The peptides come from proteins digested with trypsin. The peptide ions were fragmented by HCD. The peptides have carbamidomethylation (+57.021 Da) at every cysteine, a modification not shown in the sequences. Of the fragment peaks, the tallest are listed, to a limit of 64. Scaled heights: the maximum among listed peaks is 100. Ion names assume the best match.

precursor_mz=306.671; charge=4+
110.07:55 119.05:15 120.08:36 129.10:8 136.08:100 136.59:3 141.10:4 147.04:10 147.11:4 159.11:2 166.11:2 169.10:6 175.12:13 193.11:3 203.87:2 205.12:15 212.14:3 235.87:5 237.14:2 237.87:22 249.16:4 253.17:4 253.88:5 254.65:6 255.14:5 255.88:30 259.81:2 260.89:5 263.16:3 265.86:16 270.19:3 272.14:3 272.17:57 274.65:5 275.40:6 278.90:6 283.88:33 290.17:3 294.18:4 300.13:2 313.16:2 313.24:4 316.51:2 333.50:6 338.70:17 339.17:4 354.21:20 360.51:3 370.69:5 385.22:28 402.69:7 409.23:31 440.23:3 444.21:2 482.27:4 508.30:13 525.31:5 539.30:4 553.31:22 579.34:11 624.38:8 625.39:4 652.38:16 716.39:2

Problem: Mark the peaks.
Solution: y1 = 175.12, y2 = 272.17, y2^2 = 136.59, y3 = 409.23, y3^2 = 205.12, y4 = 508.30, y4^2 = 254.65, y5 = 579.34, y5^2 = 290.17, y6^2 = 338.70, y8^3 = 316.51, y9^3 = 354.21, b4^2 = 274.65, y2-NH3 = 255.14, a2 = 249.16, PA-CO internal = 141.10, PA internal = 169.10, VH internal = 237.14, LR internal = 270.19, LRD internal = 385.22, LRDP internal = 482.27, immonium H = 110.07, immonium Y = 136.08

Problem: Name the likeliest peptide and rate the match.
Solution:
1. YLRDPAVHPR - 0.99

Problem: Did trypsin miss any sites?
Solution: It contains 1, located after R3.